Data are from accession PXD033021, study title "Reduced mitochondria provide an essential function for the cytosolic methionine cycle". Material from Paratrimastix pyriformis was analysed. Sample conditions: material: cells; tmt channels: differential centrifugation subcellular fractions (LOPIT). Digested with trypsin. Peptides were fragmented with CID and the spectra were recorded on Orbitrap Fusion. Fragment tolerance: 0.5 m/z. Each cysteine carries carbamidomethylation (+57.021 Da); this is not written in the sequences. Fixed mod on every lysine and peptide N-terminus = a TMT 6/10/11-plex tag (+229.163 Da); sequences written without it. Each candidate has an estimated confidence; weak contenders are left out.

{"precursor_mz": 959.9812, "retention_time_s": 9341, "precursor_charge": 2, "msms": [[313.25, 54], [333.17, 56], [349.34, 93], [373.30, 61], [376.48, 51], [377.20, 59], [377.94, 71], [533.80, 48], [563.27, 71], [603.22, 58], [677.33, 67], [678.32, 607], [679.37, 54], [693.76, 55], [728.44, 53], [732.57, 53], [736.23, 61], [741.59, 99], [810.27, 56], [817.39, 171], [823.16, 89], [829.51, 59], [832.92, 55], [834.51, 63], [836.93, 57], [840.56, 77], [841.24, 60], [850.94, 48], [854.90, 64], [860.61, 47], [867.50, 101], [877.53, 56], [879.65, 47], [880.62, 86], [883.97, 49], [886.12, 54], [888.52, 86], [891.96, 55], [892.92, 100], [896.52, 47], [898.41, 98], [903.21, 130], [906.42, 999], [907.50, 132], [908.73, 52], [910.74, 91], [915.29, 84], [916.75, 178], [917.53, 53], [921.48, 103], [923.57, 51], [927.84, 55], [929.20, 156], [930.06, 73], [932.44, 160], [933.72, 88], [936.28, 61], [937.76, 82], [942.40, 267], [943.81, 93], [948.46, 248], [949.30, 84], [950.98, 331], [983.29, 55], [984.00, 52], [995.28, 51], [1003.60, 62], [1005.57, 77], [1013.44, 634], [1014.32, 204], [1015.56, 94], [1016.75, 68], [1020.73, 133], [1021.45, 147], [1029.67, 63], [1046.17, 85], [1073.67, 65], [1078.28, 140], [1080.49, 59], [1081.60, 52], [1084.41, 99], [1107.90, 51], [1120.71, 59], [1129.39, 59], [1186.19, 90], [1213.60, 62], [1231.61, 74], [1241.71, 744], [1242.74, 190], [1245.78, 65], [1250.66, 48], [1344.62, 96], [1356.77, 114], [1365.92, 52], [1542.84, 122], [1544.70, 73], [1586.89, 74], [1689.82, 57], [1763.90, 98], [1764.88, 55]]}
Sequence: FWDYGN(+0.98)AFLLEASR
How sure: confident, 99%
Modifications: deamidation on N6
Precursor error: +0.8 ppm
Intensity explained: 49%
Bonds covered: 10 of 13
Source protein: urocanate hydratase (PAPYR_5116, A0ABQ8UQS3)
Residues: 398-411
Organism: Paratrimastix pyriformis
Measured neutral mass: 1917.948 Da
Assigned peaks: 333.17 = y3+ | 349.34 = a1+ | 377.20 = b1+ | 563.27 = b2+ | 678.32 = b3+ | 679.37 = b3+ 13C | 817.39 = y7-H2O+ | 841.24 = b4+ | 888.52 = y8-H2O+ | 898.41 = b5+ | 906.42 = y8+ | 907.50 = y8+ 13C | 950.98 = precursor-H2O++ | 995.28 = b6-H2O+ | 1003.60 = y9-H2O+ | 1013.44 = b6+ | 1014.32 = b6+ 13C | 1021.45 = y9+ | 1084.41 = b7+ | 1213.60 = b8-H2O+ | 1231.61 = b8+ | 1241.71 = y11+ | 1242.74 = y11+ 13C | 1344.62 = b9+ | 1356.77 = y12+ | 1542.84 = y13+ | 1586.89 = b11+